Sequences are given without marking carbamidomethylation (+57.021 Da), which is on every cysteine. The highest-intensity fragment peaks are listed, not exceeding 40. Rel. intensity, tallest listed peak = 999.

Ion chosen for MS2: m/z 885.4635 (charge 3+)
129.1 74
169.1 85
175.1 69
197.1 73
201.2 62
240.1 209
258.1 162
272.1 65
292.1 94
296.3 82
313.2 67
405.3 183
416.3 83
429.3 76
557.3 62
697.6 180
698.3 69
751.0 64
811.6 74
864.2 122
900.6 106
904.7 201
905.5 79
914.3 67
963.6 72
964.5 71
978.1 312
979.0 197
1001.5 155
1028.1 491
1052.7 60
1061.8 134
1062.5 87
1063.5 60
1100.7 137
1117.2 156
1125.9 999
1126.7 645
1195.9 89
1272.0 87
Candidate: LSGM[+15.9949]PVVFWLDTERPHEVELRK, 90%
Modifications: oxidation on M4
Elemental formula: C120H188N32O34S
Precursor error: +0.0 ppm
Share of listed intensity explained: 44%
Cleavages seen: 8 of 21
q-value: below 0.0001
Protein's organism: Mycolicibacterium smegmatis
Measured neutral mass: 2653.369 Da
Peak annotations:
mz,ion
416.3,y3+
697.6,y11++
811.6,y13++
904.7,y14++
978.1,y15++
1125.9,y18++
751.0,y18+++
201.2,b2+
258.1,b3+
405.3,b4+
129.1,y1-H2O+
240.1,b3-H2O+
864.2,b15-H2O++

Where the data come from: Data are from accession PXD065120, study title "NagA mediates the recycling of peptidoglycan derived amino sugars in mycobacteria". Sample from Mycolicibacterium smegmatis. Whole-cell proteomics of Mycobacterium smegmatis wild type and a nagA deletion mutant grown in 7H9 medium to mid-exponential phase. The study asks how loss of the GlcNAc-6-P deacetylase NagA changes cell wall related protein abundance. Conditions of this sample: material: whole cells; medium: Middlebrook 7H9; time: mid-exponential phase (OD600 0.8); genotype: wild type. Cleavage enzyme: trypsin. Mass spectrometer: Orbitrap Fusion. Low-resolution MS/MS; allow 0.5 m/z on fragment masses.